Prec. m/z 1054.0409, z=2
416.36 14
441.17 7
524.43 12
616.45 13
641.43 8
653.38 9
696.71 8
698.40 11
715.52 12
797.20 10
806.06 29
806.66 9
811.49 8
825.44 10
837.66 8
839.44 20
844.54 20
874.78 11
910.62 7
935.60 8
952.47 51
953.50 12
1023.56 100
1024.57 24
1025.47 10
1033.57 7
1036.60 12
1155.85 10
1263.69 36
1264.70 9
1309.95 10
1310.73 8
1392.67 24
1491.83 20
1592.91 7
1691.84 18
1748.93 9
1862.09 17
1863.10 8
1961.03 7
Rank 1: SYMDRGELVPDEVTVGIVK 99%
Modifications: none
Mass error: +0.3 ppm
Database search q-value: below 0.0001
Source protein: Adenylate kinase (adk, P65201)
Species: Staphylococcus aureus
Residues the ladder does not order: S1-D4, G6-E7, V9-D11, T14-V15
Explained peaks:
416.36 y4
616.45 y6
653.38 b5
715.52 y7
797.20 y15-H2O^2 or b14^2
806.06 y15^2
811.49 a7
837.66 b15-H2O^2
839.44 b7
844.54 y8
935.60 b8-NH3
952.47 b8
953.50 b8+i
1023.56 a9
1033.57 b9-H2O
1155.85 y11
1263.69 b11
1264.70 b11+i
1392.67 b12
1491.83 b13
1691.84 b15
1748.93 b16
1862.09 b17
1863.10 b17+i
1961.03 b18

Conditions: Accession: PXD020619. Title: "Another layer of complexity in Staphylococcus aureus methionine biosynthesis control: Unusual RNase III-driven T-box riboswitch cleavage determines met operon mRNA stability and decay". Sample source (organism): Staphylococcus aureus subsp. aureus str. Newman. The proteins had been digested by trypsin. Fragmentation used: CID. Fragment masses are of low resolution, good to about 0.5 m/z.